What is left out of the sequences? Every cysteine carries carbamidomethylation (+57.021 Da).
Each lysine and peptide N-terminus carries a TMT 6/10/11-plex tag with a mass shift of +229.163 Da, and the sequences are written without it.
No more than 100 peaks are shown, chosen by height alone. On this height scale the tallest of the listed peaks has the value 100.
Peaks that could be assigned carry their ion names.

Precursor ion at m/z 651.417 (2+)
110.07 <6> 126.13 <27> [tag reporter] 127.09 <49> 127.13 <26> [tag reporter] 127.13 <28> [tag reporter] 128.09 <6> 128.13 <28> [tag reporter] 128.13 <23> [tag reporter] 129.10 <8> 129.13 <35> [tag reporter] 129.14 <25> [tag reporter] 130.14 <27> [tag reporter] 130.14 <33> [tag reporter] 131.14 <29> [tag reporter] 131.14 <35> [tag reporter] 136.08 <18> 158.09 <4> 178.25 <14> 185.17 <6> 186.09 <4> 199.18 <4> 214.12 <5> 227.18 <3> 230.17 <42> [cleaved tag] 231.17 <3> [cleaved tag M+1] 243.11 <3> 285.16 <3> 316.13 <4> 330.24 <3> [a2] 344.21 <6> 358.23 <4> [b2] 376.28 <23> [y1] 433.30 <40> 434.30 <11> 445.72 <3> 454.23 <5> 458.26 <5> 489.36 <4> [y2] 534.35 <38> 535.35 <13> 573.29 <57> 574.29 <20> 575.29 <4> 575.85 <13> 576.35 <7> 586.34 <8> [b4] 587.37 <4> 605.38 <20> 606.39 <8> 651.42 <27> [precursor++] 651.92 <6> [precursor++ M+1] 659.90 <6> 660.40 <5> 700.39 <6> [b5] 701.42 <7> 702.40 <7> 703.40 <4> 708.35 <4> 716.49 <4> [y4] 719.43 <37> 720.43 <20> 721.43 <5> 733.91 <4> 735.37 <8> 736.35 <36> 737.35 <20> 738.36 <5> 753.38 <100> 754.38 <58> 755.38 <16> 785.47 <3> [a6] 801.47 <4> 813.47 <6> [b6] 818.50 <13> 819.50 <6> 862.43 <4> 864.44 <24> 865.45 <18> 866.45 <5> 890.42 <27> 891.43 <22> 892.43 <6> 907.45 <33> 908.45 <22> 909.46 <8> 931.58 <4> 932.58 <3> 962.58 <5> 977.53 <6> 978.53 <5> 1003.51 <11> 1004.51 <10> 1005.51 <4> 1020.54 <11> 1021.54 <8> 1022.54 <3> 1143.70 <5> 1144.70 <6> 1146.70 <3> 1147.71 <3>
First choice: GAIDNLLK
ID confidence: 0.90
Molecular formula: C53[13C]8H106N12[15N]2O16 | Theoretical neutral mass: 1300.8120 Da | Explained intensity: 31% | Backbone bonds with an ion: 5 of 7 | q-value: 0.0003 | From protein: P-type Ca(2+) transporter (Dhaf_2380, B8FTH5) | Protein positions: 441-448 | Organism: Desulfitobacterium hafniense | Observed mass: 1300.819 Da | Stretches of unproven order: G1-A2, I3-D4

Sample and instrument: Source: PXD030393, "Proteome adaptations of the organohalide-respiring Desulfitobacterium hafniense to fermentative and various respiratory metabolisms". The material is from Desulfitobacterium hafniense DCB-2. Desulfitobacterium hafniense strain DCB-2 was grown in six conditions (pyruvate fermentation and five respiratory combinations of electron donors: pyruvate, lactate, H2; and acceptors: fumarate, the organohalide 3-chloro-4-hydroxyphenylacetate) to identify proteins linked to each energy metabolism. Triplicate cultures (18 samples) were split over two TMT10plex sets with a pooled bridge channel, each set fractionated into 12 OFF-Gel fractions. Experimental condition: strain: DCB-2; material: cells; extract: OFF-Gel peptide fraction; fraction: 05. Protein cleavage by trypsin. Spectra from Orbitrap Fusion Lumos, fragmentation method HCD.